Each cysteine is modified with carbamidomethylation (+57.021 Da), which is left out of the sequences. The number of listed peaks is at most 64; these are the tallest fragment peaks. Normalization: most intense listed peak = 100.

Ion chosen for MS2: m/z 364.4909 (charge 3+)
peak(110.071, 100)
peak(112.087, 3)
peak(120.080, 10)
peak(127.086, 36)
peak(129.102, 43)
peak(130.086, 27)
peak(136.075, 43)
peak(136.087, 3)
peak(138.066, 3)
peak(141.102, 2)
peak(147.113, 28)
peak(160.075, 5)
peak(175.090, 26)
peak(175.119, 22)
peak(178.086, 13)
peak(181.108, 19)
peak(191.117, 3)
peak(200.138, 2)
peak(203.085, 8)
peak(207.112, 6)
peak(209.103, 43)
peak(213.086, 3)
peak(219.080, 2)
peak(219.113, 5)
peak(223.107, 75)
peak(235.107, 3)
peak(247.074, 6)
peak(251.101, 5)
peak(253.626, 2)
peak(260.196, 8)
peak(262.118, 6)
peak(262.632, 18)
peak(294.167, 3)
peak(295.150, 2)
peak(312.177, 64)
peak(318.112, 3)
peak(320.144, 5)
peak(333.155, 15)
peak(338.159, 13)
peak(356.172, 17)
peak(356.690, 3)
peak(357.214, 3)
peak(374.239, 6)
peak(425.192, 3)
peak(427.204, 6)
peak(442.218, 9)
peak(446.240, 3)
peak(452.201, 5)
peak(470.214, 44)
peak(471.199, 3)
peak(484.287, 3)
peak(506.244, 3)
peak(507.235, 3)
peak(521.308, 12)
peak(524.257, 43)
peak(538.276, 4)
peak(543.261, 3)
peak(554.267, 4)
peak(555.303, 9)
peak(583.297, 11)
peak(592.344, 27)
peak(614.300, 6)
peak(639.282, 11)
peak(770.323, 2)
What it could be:
1. SYAMDPDHR	0.99
Theoretical neutral mass: 1090.4502 Da
Backbone bonds with an ion: 7 of 8
Observed mass: 1090.451 Da
Residues the ladder does not order: S1-Y2
Matched peaks:
110.071  immonium H
112.087  immonium R-NH3
136.075  immonium Y
175.090  int. AM-CO
175.119  y1
203.085  int. AM
207.112  int. YA-CO
213.086  int. DP
219.080  int. MD-CO
223.107  a2
235.107  int. YA
247.074  int. MD
251.101  b2
253.626  y4-H2O²⁺
262.632  y4²⁺
294.167  y2-H2O
295.150  y2-NH3
312.177  y2
318.112  int. AMD
320.144  y5²⁺
427.204  y3
506.244  y4-H2O
507.235  y4-NH3
524.257  y4
639.282  y5
770.323  y6

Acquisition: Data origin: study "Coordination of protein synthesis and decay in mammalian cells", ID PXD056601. Sample source (organism): Mus musculus. Proteolysis: trypsin. Data were collected with HCD fragmentation on Orbitrap Exploris 480.